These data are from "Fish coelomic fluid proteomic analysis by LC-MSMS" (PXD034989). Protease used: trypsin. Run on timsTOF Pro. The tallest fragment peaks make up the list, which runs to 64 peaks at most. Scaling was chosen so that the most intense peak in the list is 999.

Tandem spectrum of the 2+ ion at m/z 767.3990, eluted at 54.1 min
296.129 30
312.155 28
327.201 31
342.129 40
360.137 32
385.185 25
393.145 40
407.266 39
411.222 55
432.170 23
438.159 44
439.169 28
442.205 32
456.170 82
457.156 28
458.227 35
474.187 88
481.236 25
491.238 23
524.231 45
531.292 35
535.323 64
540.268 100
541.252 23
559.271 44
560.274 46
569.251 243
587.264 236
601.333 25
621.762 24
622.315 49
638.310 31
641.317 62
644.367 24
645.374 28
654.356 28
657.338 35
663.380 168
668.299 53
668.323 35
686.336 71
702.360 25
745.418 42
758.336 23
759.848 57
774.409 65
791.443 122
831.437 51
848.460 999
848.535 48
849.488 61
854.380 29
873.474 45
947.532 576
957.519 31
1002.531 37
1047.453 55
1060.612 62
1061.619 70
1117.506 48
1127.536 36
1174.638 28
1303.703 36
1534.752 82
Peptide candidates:
1) ETENLVGQQQLFK: confident, 99%
Modified residues: none
Monoisotopic mass: 1532.7835 Da
Error: -0.0 ppm
Explained intensity: 70%
Cleavages seen: 9 of 12
Observed mass: 1532.783 Da
Ions assigned: y3 +LFK at 407.266, y4 +Q at 535.323, y5 +Q at 663.380, y6 +Q at 791.443, y7 +G at 848.460, y8 +V at 947.532, y9 +L at 1060.612, y10 +N at 1174.638, y11 +E at 1303.703, b3 +ETE at 360.137, b4 +N at 474.187, b5 +L at 587.264, b6 +V at 686.336, b10 at 1127.536, y6-NH3 at 774.409, y7-NH3 at 831.437, b3-H2O at 342.129, b4-H2O at 456.170, b4-NH3 at 457.156, b5-H2O at 569.251, b6-H2O at 668.323, b8-NH3 at 854.380, a5 at 559.271, NLV internal at 327.201, QQQ internal at 385.185, GQQQ internal at 442.205, TENL internal at 458.227, y9 13C at 1061.619